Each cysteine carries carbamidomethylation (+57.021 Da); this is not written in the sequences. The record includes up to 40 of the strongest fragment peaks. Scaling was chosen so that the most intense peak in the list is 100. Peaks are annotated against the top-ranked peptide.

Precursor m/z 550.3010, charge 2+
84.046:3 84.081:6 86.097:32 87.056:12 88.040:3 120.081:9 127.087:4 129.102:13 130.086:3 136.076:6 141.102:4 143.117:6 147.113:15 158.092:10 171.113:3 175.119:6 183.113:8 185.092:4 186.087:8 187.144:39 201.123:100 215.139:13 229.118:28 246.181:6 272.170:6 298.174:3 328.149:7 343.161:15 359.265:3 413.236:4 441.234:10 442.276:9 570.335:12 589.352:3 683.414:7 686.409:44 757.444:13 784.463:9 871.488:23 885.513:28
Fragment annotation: y(1) +K (147.113), y(2) +V (246.181), y(3) +I (359.265), y(5) +TE (589.352), y(6) +P (686.409), y(7) +A (757.444), y(8) +N (871.488), b(2) +DL (229.118), b(3) +N (343.161), y(1)-H2O (129.102), y(1)-NH3 (130.086), a(1) (88.040), a(2) (201.123), internal NA-CO (158.092), internal NA (186.087), internal PTE (328.149), internal PTEI (441.234), immonium E-H2O (84.046), immonium K-NH3 (84.081), immonium L/I (86.097), immonium N (87.056)
Suggested sequence: DLNAPTEIVK
Confidence: almost certain
Formula: C48H82N12O17; Theoretical neutral mass: 1098.5921 Da; Bond coverage: 7 of 9; Taxon: Verticillium dahliae; Cleavage: one end was not made by the enzyme; Order taken from the database: D1-L2, T6-E7

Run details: Sample from Verticillium dahliae JR2. Sample details: strain: JR2; material: mycelium; medium: simulated xylem medium; time: 2 days; extract: GFP pull-down eluate. Proteins were cut into peptides with trypsin. The measurements were made on Q Exactive HF. Fragment peaks have been charge-reduced to 1+ wherever their charge could be determined.